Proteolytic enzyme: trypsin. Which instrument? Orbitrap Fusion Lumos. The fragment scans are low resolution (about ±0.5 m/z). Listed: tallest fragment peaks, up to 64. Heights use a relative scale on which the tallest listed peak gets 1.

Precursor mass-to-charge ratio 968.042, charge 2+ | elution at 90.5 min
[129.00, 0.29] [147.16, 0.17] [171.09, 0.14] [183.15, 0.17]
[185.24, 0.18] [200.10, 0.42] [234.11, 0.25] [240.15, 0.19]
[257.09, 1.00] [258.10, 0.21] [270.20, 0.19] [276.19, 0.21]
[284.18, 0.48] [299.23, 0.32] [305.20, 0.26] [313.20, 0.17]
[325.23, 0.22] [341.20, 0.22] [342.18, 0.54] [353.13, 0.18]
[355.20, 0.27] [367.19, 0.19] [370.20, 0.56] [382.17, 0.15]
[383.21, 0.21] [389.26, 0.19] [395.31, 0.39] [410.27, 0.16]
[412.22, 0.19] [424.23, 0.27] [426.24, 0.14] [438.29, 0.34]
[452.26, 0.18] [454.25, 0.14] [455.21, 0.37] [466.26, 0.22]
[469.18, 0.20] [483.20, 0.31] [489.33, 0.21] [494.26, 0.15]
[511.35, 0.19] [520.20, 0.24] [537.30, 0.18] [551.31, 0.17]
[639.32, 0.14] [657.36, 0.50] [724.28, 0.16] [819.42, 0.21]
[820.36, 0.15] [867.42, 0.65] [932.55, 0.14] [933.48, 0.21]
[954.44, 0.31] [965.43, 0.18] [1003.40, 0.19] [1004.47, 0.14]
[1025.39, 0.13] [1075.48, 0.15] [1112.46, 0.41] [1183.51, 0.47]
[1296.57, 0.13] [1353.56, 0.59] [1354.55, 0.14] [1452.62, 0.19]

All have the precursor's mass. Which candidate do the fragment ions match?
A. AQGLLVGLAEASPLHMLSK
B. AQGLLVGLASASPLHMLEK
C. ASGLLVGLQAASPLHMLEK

AQGLLVGLASASPLHMLEK, candidate B.

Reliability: 99%
Fragment annotation: {"y1": 147.16, "y2": 276.19, "y3": 389.26, "y4": 520.20, "y5": 657.36, "y7": 867.42, "y8": 954.44, "y9": 1025.39, "y10": 1112.46, "y11": 1183.51, "y12": 1296.57, "y13": 1353.56, "y14": 1452.62, "y18++": 932.55, "b2": 200.10, "b3": 257.09, "b4": 370.20, "b5": 483.20, "b7": 639.32, "y1-H2O": 129.00, "b2-NH3": 183.15, "b3-NH3": 240.15, "b4-NH3": 353.13, "b5-NH3": 466.26, "a4": 342.18, "a5": 455.21, "y13 isotope": 1354.55}